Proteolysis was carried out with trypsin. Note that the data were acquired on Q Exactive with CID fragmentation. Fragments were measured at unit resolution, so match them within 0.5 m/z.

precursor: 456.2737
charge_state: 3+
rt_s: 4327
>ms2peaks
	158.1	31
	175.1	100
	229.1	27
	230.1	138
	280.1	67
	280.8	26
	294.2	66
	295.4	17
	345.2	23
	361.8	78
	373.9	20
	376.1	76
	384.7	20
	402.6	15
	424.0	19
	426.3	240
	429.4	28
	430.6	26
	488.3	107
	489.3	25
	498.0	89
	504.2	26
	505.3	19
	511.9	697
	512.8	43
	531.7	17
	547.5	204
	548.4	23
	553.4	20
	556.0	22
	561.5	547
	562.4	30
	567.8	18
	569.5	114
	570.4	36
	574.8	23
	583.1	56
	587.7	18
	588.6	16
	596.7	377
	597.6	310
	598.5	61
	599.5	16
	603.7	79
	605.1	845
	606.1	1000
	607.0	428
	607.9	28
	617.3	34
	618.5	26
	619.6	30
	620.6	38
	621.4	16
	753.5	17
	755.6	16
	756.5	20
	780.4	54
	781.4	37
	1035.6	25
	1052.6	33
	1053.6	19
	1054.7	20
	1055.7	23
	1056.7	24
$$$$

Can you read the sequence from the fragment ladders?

Precursor neutral mass is 1365.799 Da (m/z 456.2737, charge state 3+).

From a start of water plus a proton (19.018), the y ions read from the C-terminal end:
y1 175.1: +156.1 = R
y3 345.2: +170.1 = a gap that may be A + V, or G + L/I (this step gives no order)
y(n) 488.3: +143.1 = a gap of unknown composition
y(n) 617.3: +129.0 = E
y(n) 780.4: +163.1 = Y
End of the y ladder to MH+: 586.4 = K(+229.16) with the terminal +229.16

The steps fix [TMT6plex]-K[TMT6plex]YE[143.1][170.1]R, where a mass stands for residues that they leave open.

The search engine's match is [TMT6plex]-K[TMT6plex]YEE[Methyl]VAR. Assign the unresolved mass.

The gap of 143.1 is E[Methyl], calculated 143.058.
The gap of 170.1 is VA, calculated 170.106.
Peptide mass: 1365.802 Da (calculated).

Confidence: fairly confident, 85%
What each peak is: 511.9 -> b4^2 | 561.5 -> b5^2 | 596.7 -> b6^2 | 488.3 -> y4 | 175.1 -> y1 | 294.2 -> b1^2 | 780.4 -> y6 | 617.3 -> y5 | 158.1 -> y1-NH3 | 229.1 -> y2-NH3 | 489.3 -> y4 isotope | 345.2 -> y3